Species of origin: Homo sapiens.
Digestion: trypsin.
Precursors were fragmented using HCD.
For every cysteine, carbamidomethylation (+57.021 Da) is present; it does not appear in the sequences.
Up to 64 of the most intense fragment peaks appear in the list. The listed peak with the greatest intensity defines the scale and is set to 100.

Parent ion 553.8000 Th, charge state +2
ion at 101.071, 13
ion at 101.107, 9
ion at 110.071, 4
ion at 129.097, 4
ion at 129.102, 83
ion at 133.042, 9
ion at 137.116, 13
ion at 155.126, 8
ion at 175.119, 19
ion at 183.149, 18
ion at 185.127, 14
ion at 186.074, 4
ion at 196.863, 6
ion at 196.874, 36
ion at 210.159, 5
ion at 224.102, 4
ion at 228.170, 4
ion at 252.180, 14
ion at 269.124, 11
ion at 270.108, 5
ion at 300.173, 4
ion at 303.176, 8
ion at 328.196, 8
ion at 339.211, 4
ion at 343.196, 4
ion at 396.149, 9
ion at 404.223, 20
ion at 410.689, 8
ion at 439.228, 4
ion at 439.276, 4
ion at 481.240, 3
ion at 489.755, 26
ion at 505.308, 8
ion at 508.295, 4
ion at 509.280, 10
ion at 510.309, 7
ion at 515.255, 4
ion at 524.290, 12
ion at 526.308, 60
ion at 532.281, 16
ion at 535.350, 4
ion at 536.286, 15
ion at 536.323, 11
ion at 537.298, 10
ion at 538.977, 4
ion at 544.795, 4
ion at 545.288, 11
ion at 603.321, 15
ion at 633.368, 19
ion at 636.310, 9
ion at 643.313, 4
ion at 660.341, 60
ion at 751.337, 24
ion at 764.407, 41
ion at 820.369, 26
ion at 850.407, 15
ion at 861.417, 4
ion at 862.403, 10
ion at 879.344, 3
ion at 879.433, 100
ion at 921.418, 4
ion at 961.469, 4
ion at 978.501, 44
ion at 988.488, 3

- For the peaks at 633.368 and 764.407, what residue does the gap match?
  The step is 131.039; methionine (M) has residue mass 131.040 and matches it.

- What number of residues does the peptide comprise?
  9 amino acid residues.

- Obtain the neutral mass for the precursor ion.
  1105.585 Da, obtained as 2 × (m/z − 1.00728).

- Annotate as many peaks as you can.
  505.308: y4
633.368: y5
764.407: y6
879.433: y7
978.501: y8
489.755: y8 2+
228.170: b2
343.196: b3
129.102: y1-H2O
861.417: y7-H2O
862.403: y7-NH3
961.469: y8-NH3
481.240: y8-NH3 2+
210.159: b2-H2O
101.107: a1
544.795: parent-H2O 2+
545.288: parent-NH3 2+
101.071: Imm-Q

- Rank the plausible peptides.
    KVDMQTTRK, high

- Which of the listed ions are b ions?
  b2 and b3.

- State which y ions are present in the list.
  y4, y5, y6, y7 and y8.

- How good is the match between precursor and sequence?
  -5.4 ppm, based on a calculated m/z of 553.8030.

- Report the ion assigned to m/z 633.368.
  m/z 633.368 is due to y5, that is, the last 5 residues (QTTRK), charge 1+.